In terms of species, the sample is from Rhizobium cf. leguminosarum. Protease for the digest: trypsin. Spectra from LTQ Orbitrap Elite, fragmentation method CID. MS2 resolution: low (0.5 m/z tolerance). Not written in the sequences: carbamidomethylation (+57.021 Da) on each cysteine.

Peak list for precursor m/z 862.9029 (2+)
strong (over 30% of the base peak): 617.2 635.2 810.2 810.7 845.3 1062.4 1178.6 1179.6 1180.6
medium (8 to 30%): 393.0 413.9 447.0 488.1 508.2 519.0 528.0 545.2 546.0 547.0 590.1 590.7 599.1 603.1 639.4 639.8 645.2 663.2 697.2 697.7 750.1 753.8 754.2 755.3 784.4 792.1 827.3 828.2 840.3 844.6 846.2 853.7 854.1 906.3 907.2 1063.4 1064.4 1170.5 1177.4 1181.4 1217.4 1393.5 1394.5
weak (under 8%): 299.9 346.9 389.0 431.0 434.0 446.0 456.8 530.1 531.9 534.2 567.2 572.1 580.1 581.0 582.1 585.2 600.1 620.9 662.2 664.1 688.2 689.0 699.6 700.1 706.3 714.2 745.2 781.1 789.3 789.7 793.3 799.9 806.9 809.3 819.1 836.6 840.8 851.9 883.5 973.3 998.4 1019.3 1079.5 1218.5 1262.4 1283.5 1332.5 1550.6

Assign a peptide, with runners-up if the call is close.
FAISEDGVNFHDFAR
Confidence: firm
Close rivals: -

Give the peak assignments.
y3 = 393.0, y4 = 508.2, b5-H2O = 530.1, a6 = 635.2, y5 or b6-H2O = 645.2, b6 = 663.2, b6+i = 664.1, y12²⁺ = 697.2, y13²⁺ = 753.8, y14²⁺ = 789.3, y6 = 792.1, y6+i = 793.3, b8 = 819.1, precursor-H2O²⁺ = 853.7, y7 = 906.3, y9 = 1062.4, y10 = 1177.4, b11 = 1217.4, b11+i = 1218.5, b12 = 1332.5, y12 = 1393.5, b14 = 1550.6

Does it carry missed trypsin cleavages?
No, none.

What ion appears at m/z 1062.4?
m/z 1062.4 is identified as y9, representing the last 9 residues (GVNFHDFAR), charge 1+.